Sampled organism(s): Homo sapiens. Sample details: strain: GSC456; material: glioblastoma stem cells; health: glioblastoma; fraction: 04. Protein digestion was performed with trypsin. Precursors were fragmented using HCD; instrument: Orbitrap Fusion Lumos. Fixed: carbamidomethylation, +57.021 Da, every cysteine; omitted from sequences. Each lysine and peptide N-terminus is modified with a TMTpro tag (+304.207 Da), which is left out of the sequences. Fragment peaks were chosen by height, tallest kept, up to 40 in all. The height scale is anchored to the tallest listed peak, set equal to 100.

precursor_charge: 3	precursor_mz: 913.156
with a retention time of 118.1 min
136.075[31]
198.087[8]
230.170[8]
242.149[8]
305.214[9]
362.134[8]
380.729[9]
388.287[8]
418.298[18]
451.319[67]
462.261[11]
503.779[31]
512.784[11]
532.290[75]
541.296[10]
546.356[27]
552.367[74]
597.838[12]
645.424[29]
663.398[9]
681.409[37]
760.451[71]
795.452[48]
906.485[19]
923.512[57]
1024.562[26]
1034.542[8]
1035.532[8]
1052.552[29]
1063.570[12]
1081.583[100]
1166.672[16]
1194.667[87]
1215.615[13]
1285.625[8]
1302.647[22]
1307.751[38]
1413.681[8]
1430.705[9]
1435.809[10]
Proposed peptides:
1. LQVDYTGLIQSYEQNETK: near certain
Modified residues: only the fixed ones
Calculated monoisotopic mass: 2736.4467 Da
Source protein: Thyroid receptor-interacting protein 11 (TRIP11, Q15643)
Protein's organism: Homo sapiens
Assignments:
  451.319 y1
  552.367 y2
  681.409 y3
  795.452 y4
  462.261 y5++
  1052.552 y6
  1215.615 y7
  1302.647 y8
  1430.705 y9
  418.298 b1
  546.356 b2
  645.424 b3
  760.451 b4
  923.512 b5
  1024.562 b6
  1081.583 b7
  1194.667 b8
  1307.751 b9
  1435.809 b10
  663.398 y3-H2O
  1034.542 y6-H2O
  1035.532 y6-NH3
  1285.625 y8-NH3
  1413.681 y9-NH3
  906.485 b5-NH3
  1063.570 b7-H2O
  1166.672 a8
  242.149 internal IQ
  136.075 Y immonium
  305.214 tag ion